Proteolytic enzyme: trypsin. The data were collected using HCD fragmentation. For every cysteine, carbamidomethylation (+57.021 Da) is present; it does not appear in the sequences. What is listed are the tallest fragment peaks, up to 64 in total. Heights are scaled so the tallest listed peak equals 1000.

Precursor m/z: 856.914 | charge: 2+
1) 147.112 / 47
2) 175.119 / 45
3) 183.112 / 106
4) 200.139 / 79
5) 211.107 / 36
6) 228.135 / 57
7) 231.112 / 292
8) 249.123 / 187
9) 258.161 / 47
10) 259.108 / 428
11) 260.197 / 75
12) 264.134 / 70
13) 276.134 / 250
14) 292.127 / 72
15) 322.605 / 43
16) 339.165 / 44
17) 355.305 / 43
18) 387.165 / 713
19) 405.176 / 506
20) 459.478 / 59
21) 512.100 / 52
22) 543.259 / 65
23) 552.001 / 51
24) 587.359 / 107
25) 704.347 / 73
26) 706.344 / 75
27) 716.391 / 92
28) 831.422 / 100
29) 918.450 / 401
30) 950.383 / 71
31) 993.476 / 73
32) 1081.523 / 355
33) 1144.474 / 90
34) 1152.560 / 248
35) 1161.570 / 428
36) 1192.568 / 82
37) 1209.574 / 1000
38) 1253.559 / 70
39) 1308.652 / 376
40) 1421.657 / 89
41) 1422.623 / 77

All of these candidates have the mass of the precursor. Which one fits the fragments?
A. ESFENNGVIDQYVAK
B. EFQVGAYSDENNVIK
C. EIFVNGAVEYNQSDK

B fits best. Matched ions (b and y): 1 for A, 11 for B and 1 for C.

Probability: 99%
Peak identities: 147.112 -> y1 | 200.139 -> QV-CO internal | 228.135 -> QV internal | 249.123 -> a2 | 259.108 -> b2-H2O | 260.197 -> y2 | 276.134 -> FQ internal | 292.127 -> GAY internal | 387.165 -> b3-H2O | 405.176 -> b3 | 543.259 -> b5-H2O | 587.359 -> y5 | 716.391 -> y6 | 831.422 -> y7 | 918.450 -> y8 | 1081.523 -> y9 | 1152.560 -> y10 | 1192.568 -> y11-NH3 | 1209.574 -> y11 | 1308.652 -> y12